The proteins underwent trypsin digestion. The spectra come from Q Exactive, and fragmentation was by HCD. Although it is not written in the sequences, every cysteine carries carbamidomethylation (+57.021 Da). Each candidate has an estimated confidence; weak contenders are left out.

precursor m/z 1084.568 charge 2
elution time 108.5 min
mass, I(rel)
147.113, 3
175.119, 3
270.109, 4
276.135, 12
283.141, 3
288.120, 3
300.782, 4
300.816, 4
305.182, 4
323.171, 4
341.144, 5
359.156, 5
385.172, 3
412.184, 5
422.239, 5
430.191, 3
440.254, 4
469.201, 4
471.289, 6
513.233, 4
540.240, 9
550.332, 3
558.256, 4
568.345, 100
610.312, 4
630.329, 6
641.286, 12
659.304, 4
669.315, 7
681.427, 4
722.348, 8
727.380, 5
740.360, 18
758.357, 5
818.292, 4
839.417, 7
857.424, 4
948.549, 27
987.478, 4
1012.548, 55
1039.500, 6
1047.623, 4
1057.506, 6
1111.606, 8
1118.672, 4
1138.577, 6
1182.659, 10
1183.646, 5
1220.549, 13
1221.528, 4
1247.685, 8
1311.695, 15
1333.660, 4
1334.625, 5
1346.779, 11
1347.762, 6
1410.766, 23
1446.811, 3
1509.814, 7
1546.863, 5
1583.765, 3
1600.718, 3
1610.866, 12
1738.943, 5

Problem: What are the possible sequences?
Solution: {"GTEAAGATVVEAVPM(ox)SLPPQVK": "99%"}

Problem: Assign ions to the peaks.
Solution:
m/z 147.113: y1
m/z 471.289: y4
m/z 568.345: y5
m/z 681.427: y6
m/z 1012.548: y9
m/z 1111.606: y10
m/z 1182.659: y11
m/z 1311.695: y12
m/z 1410.766: y13
m/z 1509.814: y14
m/z 1610.866: y15
m/z 1738.943: y17
m/z 288.120: b3
m/z 359.156: b4
m/z 430.191: b5
m/z 558.256: b7
m/z 659.304: b8
m/z 758.357: b9
m/z 857.424: b10
m/z 1057.506: b12
m/z 948.549: y9-CH4SO
m/z 1047.623: y10-CH4SO
m/z 270.109: b3-H2O
m/z 341.144: b4-H2O
m/z 412.184: b5-H2O
m/z 469.201: b6-H2O
m/z 540.240: b7-H2O
m/z 641.286: b8-H2O
m/z 740.360: b9-H2O
m/z 839.417: b10-H2O
m/z 1039.500: b12-H2O
m/z 1138.577: b13-H2O
m/z 323.171: internal PPQ
m/z 422.239: internal PPQV

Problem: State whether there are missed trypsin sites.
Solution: Missed sites: 0.